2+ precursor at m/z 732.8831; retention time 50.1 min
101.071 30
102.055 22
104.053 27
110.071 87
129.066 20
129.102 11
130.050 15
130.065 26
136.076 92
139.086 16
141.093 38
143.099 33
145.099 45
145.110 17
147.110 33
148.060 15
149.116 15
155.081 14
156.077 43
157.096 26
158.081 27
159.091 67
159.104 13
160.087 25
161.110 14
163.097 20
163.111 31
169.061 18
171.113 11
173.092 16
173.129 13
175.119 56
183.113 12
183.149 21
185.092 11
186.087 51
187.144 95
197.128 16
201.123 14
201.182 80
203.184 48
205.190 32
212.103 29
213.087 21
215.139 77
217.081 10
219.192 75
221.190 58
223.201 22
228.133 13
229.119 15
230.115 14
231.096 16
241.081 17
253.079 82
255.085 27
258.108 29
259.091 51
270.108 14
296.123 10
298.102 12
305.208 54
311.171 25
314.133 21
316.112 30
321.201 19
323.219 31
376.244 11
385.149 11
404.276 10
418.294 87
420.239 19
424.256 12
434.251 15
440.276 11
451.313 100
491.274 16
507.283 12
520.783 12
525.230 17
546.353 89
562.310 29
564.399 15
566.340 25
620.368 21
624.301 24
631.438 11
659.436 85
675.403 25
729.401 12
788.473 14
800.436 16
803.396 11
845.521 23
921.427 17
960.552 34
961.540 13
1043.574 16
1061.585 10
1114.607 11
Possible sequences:
- [+304.2054]-LQIWDTAGQE, probability 0.65
- [+304.2054]-LQLWDTAGQE, probability 0.35
I/L variants: identical fragment masses.
What each peak is under the best match:
| m/z | ion |
|---|---|
| 546.353 | b2 |
| 418.294 | b1 |
| 659.436 | b3 |
| 159.091 | immonium W |
| 259.091 | y2-NH3 |
| 960.552 | b5 |
| 316.112 | y3-NH3 |
| 101.071 | immonium Q |
| 258.108 | y2-H2O |
| 845.521 | b4 |
| 102.055 | immonium E |
| 1043.574 | b6-H2O |
| 130.050 | y1-H2O |
| 148.060 | y1 |
| 1114.607 | b7-H2O |
| 631.438 | a3 |
| 1061.585 | b6 |

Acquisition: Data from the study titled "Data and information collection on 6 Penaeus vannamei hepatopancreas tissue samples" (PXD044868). The analysed material came from Penaeus vannamei. The sample: material: hepatopancreas; treatment: white spot syndrome virus infection; time: 12 h post infection. The sample was digested using trypsin. Instrument = Q Exactive HF.